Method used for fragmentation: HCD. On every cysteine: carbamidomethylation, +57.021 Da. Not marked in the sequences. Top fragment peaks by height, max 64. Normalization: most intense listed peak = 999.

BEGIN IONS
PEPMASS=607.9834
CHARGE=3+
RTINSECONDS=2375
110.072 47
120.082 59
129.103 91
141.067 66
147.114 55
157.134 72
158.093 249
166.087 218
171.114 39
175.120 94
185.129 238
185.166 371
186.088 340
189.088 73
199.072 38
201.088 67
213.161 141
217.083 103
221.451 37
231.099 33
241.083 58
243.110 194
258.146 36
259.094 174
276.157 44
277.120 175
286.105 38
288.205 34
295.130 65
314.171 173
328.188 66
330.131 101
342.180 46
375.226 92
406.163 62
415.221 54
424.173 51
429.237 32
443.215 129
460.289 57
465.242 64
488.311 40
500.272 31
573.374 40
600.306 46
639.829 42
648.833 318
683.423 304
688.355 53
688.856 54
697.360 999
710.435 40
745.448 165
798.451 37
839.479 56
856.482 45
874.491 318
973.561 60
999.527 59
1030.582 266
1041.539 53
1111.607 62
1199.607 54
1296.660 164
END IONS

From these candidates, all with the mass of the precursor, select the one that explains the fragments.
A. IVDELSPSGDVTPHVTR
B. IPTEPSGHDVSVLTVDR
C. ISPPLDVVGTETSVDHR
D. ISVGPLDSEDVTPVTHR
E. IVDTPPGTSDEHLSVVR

Chosen: E (IVDTPPGTSDEHLSVVR). Number of matched b and y ions: 3 for A, 1 for B, 4 for C, 1 for D and 14 for E.

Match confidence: 99%
Fragment ions:
- y1, 175.120
- y4, 460.289
- y5, 573.374
- y6, 710.435
- y7, 839.479
- y9, 1041.539
- y11, 1199.607
- y11 2+, 600.306
- y12, 1296.660
- y12 2+, 648.833
- y13 2+, 697.360
- b2, 213.161
- b3, 328.188
- b4, 429.237
- y1-NH3, 158.093
- y12-H2O 2+, 639.829
- y13-H2O 2+, 688.355
- a2, 185.166
- H immonium, 110.072
- y13-H2O 2+ 13C, 688.856